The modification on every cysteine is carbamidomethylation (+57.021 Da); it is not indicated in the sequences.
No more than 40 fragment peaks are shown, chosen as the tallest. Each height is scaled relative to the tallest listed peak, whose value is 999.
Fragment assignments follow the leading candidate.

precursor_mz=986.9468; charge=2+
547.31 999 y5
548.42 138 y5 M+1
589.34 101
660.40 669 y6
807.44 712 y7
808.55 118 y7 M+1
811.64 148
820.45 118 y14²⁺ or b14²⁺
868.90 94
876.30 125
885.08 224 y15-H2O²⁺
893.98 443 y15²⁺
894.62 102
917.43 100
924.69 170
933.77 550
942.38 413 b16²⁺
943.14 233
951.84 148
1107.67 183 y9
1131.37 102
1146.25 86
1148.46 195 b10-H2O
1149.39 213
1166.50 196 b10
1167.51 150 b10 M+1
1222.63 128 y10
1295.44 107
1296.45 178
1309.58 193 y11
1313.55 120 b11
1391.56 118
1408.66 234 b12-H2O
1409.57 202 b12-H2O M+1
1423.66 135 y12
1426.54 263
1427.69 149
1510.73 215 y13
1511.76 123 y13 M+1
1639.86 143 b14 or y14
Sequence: SVFESNSDNWFLGRDEA
Estimated confidence: 0.99
Calculated monoisotopic mass: 1971.8599 Da | Error: +9.7 ppm | Share of listed intensity explained: 67% | Protein match: Acrosomal protein KIAA1210 (KIAA1210, Q9ULL0) | Protein positions: 1387-1403 | Taxon: Homo sapiens | Measured neutral mass: 1971.879 Da | Order not shown by the fragments: S1-V2, F3-E4, N9-W10, G13-E16

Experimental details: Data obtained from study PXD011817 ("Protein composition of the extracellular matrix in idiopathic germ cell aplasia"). The sample comes from Homo sapiens. Sample conditions: material: testis decellularized extracellular matrix; clinical group: idiopathic non-obstructive azoospermia; extract: urea/thiourea/CHAPS/Zwittergent solubilized ECM proteins, tryptic FASP digest. Enzyme used for proteolysis: trypsin. The experiment used LTQ Orbitrap as its mass spectrometer. The fragment scans are low resolution (about ±0.5 m/z).